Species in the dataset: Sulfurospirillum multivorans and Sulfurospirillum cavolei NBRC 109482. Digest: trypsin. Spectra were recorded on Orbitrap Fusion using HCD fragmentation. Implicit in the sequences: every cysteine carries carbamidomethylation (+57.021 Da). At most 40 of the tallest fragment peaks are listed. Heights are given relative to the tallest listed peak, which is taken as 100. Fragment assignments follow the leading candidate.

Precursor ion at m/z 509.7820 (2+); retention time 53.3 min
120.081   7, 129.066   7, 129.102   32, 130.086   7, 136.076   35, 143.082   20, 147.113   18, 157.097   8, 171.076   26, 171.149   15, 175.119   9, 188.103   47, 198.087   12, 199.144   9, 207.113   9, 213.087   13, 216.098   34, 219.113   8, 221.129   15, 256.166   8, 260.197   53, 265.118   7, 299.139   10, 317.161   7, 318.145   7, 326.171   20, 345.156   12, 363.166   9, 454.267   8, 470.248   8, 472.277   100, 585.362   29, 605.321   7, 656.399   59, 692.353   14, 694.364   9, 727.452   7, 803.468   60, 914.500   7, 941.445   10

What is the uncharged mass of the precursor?
It comes to 1017.549 Da, via (m/z − 1.00728) × 2.

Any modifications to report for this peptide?
None to report.

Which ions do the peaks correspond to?
y1 (147.11) | y2 (260.20) | y4 (472.28) | y5 (585.36) | y6 (656.40) | y7 (803.47) | b2 (216.10) | b3 (363.17) | y1-H2O (129.10) | y1-NH3 (130.09) | y4-H2O (454.27) | b2-H2O (198.09) | b3-H2O (345.16) | a2 (188.10) | int. PD (213.09) | int. FA (219.11) | int. LPD (326.17) | imm(F) (120.08)

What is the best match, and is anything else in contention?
{"NTFALPDLK": 0.99}

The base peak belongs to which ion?
m/z 472.277 is labelled y4, which refers to the last 4 residues (PDLK), charge 1+.

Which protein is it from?
Periplasmic protein (SMUL_2939, A0AA86E0U1, Sulfurospirillum multivorans), residues 112 to 120.

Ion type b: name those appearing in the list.
b2 and b3.